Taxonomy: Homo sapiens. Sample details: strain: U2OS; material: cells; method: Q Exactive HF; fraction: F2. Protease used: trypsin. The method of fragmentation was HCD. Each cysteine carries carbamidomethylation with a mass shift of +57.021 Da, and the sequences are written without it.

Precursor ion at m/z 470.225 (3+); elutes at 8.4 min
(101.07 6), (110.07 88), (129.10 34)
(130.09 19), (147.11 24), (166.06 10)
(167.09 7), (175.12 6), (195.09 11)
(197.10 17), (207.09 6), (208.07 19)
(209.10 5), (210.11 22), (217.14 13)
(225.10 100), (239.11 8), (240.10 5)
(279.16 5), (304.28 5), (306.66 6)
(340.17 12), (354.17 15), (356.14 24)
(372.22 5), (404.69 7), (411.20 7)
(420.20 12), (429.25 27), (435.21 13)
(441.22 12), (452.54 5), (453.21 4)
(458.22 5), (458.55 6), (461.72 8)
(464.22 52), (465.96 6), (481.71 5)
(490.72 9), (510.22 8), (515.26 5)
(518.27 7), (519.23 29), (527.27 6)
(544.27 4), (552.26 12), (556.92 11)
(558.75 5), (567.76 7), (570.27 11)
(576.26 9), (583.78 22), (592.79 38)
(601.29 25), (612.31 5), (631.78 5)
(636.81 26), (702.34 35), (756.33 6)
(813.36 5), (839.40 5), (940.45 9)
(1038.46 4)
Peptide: SHMITHTGDGPQK
ID confidence: 0.99
Modifications: none | Monoisotopic mass: 1407.6565 Da | Explained intensity: 75% | Organism: Homo sapiens | Residues the ladder does not order: none
Fragment matches:
m/z 101.07: imm Q
m/z 110.07: imm H
m/z 129.10: y1-H2O
m/z 130.09: y1-NH3
m/z 147.11: y1
m/z 197.10: a2
m/z 207.09: b2-H2O
m/z 225.10: b2
m/z 239.11: int. TH
m/z 354.17: b6(2+)
m/z 356.14: b3
m/z 372.22: y3
m/z 404.69: b7(2+)
m/z 411.20: y8-H2O(2+)
m/z 420.20: y8(2+)
m/z 429.25: y4
m/z 441.22: y12(3+)
m/z 461.72: y9-H2O(2+)
m/z 464.22: precursor-H2O(3+)
m/z 481.71: b9-H2O(2+)
m/z 490.72: b9(2+)
m/z 510.22: b10-H2O(2+)
m/z 518.27: y10-H2O(2+)
m/z 519.23: b10(2+)
m/z 527.27: y10(2+)
m/z 544.27: y5
m/z 552.26: b5-H2O
m/z 558.75: b11-H2O(2+)
m/z 567.76: b11(2+)
m/z 570.27: b5
m/z 583.78: y11-H2O(2+)
m/z 592.79: y11(2+)
m/z 601.29: y6
m/z 631.78: b12(2+)
m/z 702.34: y7
m/z 839.40: y8
m/z 940.45: y9